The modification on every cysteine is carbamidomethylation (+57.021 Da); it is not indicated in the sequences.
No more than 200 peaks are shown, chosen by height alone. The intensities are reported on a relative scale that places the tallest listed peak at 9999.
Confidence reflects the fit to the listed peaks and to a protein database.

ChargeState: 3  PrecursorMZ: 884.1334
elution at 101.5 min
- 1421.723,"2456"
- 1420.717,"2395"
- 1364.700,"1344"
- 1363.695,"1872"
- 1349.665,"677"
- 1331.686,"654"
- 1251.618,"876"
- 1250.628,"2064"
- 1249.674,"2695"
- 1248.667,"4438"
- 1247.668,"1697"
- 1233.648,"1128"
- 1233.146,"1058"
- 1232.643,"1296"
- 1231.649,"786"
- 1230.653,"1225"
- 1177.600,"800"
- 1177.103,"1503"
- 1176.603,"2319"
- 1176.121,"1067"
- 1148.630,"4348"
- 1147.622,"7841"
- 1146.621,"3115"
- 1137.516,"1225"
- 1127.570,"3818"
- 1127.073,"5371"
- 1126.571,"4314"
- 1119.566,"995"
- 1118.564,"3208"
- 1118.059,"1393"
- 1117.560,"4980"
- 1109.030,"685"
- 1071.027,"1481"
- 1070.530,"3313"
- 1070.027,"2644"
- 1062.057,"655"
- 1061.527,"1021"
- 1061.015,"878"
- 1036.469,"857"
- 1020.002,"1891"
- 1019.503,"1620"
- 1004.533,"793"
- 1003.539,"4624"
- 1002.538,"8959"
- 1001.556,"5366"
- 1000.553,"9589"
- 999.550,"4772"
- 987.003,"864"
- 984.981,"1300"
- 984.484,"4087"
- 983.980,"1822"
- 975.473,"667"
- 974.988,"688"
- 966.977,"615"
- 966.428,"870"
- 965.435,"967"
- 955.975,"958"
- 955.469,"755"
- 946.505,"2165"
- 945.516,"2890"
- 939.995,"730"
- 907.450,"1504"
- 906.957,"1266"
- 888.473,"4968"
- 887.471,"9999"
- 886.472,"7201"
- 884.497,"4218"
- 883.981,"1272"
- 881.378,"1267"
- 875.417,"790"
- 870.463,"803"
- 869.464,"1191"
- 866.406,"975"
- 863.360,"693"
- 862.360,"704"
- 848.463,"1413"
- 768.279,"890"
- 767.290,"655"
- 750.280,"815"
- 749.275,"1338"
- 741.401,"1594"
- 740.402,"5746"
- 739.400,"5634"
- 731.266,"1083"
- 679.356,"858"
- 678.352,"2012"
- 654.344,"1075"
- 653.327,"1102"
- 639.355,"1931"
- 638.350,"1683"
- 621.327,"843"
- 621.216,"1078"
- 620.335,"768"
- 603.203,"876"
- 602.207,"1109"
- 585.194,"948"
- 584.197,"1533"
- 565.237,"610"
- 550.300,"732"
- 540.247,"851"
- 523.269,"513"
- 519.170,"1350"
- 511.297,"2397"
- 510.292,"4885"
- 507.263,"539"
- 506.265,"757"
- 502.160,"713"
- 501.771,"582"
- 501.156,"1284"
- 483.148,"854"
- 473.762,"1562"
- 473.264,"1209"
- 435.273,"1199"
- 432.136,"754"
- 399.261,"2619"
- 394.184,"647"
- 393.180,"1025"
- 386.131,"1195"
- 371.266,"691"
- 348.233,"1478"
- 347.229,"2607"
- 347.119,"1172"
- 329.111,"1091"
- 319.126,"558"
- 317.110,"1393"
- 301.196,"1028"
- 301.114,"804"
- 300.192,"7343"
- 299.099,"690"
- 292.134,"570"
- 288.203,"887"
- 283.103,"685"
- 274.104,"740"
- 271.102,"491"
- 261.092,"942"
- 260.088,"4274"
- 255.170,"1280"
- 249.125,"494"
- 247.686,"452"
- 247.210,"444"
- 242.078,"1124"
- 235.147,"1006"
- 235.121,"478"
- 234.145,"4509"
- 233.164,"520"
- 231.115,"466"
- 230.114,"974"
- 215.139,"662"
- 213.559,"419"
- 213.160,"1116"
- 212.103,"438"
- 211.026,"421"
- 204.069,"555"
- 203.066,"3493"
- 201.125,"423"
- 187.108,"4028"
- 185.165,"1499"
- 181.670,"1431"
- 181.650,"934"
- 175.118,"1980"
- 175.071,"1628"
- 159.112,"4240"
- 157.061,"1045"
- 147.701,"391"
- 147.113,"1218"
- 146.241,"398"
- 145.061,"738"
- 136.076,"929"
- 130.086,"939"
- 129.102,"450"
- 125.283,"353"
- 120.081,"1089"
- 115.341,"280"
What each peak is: [(175.118, "y1 +R"), (288.203, "y2 +I"), (435.273, "y3 +F"), (550.300, "y4 +D"), (678.352, "y5 +Q"), (848.463, "y7 +GL"), (945.516, "y8 +P"), (473.264, "y8 2+"), (1002.538, "y9 +G"), (501.771, "y9 2+"), (1117.560, "y10 +D"), (1230.653, "y11 +L"), (1331.686, "y12 +T"), (906.957, "y16 2+"), (955.469, "y17 2+ +P"), (983.980, "y18 2+ +G"), (1019.503, "y19 2+ +A"), (1070.027, "y20 2+ +T"), (1126.571, "y21 2+ +I"), (1176.121, "y22 2+ +V"), (1232.643, "y23 2+ +L"), (187.108, "b2 +SV"), (300.192, "b3 +L"), (399.261, "b4 +V"), (974.988, "y18-H2O 2+"), (975.473, "y18-NH3 2+"), (1061.015, "y20-H2O 2+"), (159.112, "a2"), (371.266, "a4"), (212.103, "int(GPG)"), (230.114, "int(TAG)"), (120.081, "imm(F)"), (301.196, "b3 13C"), (679.356, "y5 13C"), (907.450, "y16 2+ 13C"), (955.975, "y17 2+ 13C"), (984.484, "y18 2+ 13C"), (984.981, "y18 2+ 13C2"), (1003.539, "y9 13C"), (1020.002, "y19 2+ 13C"), (1070.530, "y20 2+ 13C"), (1071.027, "y20 2+ 13C2"), (1118.564, "y10 13C"), (1119.566, "y10 13C2"), (1127.073, "y21 2+ 13C"), (1127.570, "y21 2+ 13C2"), (1231.649, "y11 13C"), (1233.146, "y23 2+ 13C"), (1233.648, "y23 2+ 13C2")]
Best candidate: SVLVITAGPHTDQTLDGPGLQDFIR, 99%
PTMs: none | Elemental formula: C117H188N32O38 | Monoisotopic mass: 2649.3762 Da | Mass error: +0.8 ppm | Backbone bonds with an ion: 19 of 24 | From protein: Uncharacterized protein Rv1836c (Rv1836c, P9WLQ9) | Specificity: one end was not made by the enzyme | Stretches of unproven order: S1-V2, H10-Q13, G19-L20

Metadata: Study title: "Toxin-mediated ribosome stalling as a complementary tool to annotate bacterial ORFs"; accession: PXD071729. The sample derives from Mycobacterium tuberculosis H37Rv. Proteolysis was carried out with trypsin. What were the spectra measured on? Orbitrap Eclipse.